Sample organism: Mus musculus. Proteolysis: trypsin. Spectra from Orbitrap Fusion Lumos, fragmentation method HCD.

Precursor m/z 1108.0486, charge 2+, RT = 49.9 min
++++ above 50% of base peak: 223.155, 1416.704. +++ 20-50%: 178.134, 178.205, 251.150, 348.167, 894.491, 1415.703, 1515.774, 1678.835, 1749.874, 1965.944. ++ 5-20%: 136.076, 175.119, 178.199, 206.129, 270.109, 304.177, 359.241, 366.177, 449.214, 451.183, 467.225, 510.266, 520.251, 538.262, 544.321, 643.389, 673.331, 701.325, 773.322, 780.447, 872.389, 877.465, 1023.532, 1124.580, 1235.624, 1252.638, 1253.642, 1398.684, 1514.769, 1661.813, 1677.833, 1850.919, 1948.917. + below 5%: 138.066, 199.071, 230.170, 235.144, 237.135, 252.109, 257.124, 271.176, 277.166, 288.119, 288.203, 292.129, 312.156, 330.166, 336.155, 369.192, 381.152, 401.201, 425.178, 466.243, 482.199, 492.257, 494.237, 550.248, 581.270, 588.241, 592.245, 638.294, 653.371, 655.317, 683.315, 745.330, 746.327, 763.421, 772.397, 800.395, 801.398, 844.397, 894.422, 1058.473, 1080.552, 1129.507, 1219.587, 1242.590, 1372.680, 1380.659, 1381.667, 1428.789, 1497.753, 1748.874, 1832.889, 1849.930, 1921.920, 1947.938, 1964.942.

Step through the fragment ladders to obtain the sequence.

The precursor is at m/z 1108.0486, its charge is 2+, and its neutral mass is 2214.083 Da.

From a start of water plus a proton (19.018), the y ions read from the C-terminal end:
y1 175.119: +156.101 = R
y2 288.203: +113.084 = L/I
y3 359.241: +71.038 = A
y5 544.321: +185.080 = perhaps A + N, or G + Q (order unknown)
y6 643.389: +99.068 = V
y7 780.447: +137.058 = H
y8 894.491: +114.044 = N
y9 1023.532: +129.041 = E
y10 1124.580: +101.048 = T
y11 1252.638: +128.058 = Q
y12 1415.703: +163.065 = Y
y13 1514.769: +99.066 = V
y14 1677.833: +163.064 = Y
y15 1748.874: +71.041 = A
y16 1849.930: +101.056 = T
y17 1964.942: +115.012 = D
Spacing between the final y ion and MH+: 250.15 = perhaps H + L/I (order unknown)

The b ions, taken from the N-terminus, build up from a proton (1.007):
b2 251.150: +250.143 = perhaps H + L/I (order unknown)
b3 366.177: +115.027 = D
b4 467.225: +101.048 = T
b5 538.262: +71.037 = A
b6 701.325: +163.063 = Y
b7 800.395: +99.070 = V

From these steps alone: (250.143 Da)DTAYVYQTENHV(185.080 Da)ALR. L stands for leucine or isoleucine, which have the same mass.

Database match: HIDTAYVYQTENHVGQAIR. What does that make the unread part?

250.143: HI, 250.143 by calculation
185.080: GQ, 185.080 by calculation
Total: 2214.082 Da calculated, 2214.083 Da from the precursor.

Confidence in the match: confident, 99%
Assigned peaks:
| m/z | ion |
|---|---|
| 136.076 | imm. Y |
| 175.119 | y1 |
| 223.155 | a2 |
| 237.135 | internal HV |
| 251.150 | b2 |
| 252.109 | internal NH |
| 257.124 | internal GQA |
| 270.109 | internal DTA-H2O |
| 271.176 | y2-NH3 |
| 288.119 | internal DTA |
| 288.203 | y2 |
| 292.129 | internal YQ |
| 312.156 | internal IDT-H2O |
| 330.166 | internal IDT |
| 336.155 | internal TAY |
| 348.167 | b3-H2O |
| 359.241 | y3 |
| 366.177 | b3 |
| 381.152 | internal ENH |
| 401.201 | internal IDTA |
| 449.214 | b4-H2O |
| 451.183 | internal DTAY |
| 467.225 | b4 |
| 482.199 | internal TENH |
| 510.266 | a5 |
| 520.251 | b5-H2O |
| 538.262 | b5 |
| 544.321 | y5 |
| 643.389 | y6 |
| 673.331 | a6 |
| 683.315 | b6-H2O |
| 701.325 | b6 |
| 763.421 | y7-NH3 |
| 772.397 | a7 |
| 780.447 | y7 |
| 800.395 | b7 |
| 801.398 | b7 isotope |
| 877.465 | y8-NH3 |
| 894.491 | y8 |
| 1023.532 | y9 |
| 1124.580 | y10 |
| 1235.624 | y11-NH3 |
| 1252.638 | y11 |
| 1253.642 | y11 isotope |
| 1398.684 | y12-NH3 |
| 1415.703 | y12 |
| 1497.753 | y13-NH3 |
| 1514.769 | y13 |
| 1677.833 | y14 |
| 1748.874 | y15 |
| 1832.889 | y16-NH3 |
| 1849.930 | y16 |
| 1964.942 | y17 |